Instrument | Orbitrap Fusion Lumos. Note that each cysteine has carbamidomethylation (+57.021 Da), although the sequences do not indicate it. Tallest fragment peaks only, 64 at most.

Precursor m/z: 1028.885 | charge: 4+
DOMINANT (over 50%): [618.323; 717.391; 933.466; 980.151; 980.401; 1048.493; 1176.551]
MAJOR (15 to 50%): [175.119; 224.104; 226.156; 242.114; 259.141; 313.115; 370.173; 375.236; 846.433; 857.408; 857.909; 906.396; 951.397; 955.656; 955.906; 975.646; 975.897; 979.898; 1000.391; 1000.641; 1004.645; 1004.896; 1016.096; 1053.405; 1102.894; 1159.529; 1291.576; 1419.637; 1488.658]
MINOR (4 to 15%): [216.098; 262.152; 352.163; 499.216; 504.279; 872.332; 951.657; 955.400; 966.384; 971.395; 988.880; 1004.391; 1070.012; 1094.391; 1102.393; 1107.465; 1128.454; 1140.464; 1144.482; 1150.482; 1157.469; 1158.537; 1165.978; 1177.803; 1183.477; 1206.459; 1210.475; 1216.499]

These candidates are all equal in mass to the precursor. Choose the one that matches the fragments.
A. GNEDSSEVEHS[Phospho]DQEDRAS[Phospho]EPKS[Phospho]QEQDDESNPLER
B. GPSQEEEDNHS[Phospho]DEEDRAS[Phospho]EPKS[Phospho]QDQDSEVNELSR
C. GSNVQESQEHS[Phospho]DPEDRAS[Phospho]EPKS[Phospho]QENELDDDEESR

GPSQEEEDNHS[Phospho]DEEDRAS[Phospho]EPKS[Phospho]QDQDSEVNELSR, listed as B. b and y ions matched to peaks: 1 for A, 17 for B and 4 for C.

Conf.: 0.98
Ions assigned: 175.119 (y1); 216.098 (SQ internal); 224.104 (b3-H2O); 226.156 (PK internal); 242.114 (b3); 262.152 (y2); 352.163 (b4-H2O); 370.173 (b4); 375.236 (y3); 499.216 (b5); 504.279 (y4); 618.323 (y5); 717.391 (y6); 846.433 (y7); 857.408 (y15-H3PO4^2); 857.909 (y15-H3PO4^2 iso1); 872.332 (b8); 906.396 (y15^2); 933.466 (y8); 1004.391 (prec-H3PO4^4); 1004.645 (prec-H3PO4^4 iso1); 1004.896 (prec-H3PO4^4 iso2); 1048.493 (y9); 1102.393 (b19-H3PO4^2); 1102.894 (b19-H3PO4^2 iso1); 1158.537 (y10-H2O); 1159.529 (y10-NH3); 1176.551 (y10); 1216.499 (y20-H2O^2); 1291.576 (y11); 1419.637 (y12); 1488.658 (y13-H3PO4)